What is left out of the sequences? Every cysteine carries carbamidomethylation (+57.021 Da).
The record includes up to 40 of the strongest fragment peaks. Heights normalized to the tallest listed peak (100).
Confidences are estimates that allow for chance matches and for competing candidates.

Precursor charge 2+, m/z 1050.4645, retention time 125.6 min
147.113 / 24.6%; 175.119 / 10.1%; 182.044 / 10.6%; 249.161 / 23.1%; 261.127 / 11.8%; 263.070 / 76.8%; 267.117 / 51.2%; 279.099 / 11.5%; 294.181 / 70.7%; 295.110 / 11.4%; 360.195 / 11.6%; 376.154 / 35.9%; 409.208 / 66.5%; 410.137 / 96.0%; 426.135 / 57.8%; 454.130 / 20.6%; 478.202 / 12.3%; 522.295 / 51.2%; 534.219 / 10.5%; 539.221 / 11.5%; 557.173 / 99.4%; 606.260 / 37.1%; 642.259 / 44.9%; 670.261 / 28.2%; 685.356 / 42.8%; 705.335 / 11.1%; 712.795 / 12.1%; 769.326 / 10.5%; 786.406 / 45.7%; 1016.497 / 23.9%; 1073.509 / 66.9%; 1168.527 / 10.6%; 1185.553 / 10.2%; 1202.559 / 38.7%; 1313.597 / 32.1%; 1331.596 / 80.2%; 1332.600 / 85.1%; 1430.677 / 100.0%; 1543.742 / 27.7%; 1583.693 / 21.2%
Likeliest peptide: MYDM[Oxidation]IVEEGTETYLDFK
Match confidence: 45%
Could also be: MYDM[Oxidation]IVEEGTETYIDFK [45%]; M[Oxidation]YDMIVEEGTETYLDFK [10%]
What each peak is (best match): 1430.677 -> y12 | 557.173 -> b4 | 410.137 -> b3 | 1332.600 -> y11 iso1 | 1331.596 -> y11 | 263.070 -> int DM[Oxidation] | 294.181 -> y2 | 1073.509 -> y9 | 409.208 -> y3 | 426.135 -> int YDM[Oxidation] | 267.117 -> a2 | 522.295 -> y4 | 786.406 -> y6 | 642.259 -> a5 | 685.356 -> y5 | 1202.559 -> y10 | 606.260 -> b5-CH4SO | 376.154 -> int DM[Oxidation]I | 1313.597 -> y11-H2O | 670.261 -> b5 | 1543.742 -> y13 | 147.113 -> y1 | 1016.497 -> y8 | 261.127 -> int M[Oxidation]I | 360.195 -> int M[Oxidation]IV | 539.221 -> int YDM[Oxidation]I | 279.099 -> int YD | 295.110 -> b2 | 769.326 -> b6 | 1185.553 -> y10-NH3

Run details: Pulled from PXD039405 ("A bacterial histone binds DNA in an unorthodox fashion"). Recorded for this sample: organism: Bdellovibrio bacteriovorus; material: cells; extract: whole cell extract; method: Q Exactive, HCD, 120 min gradient. Enzyme: trypsin. Fragmentation = HCD.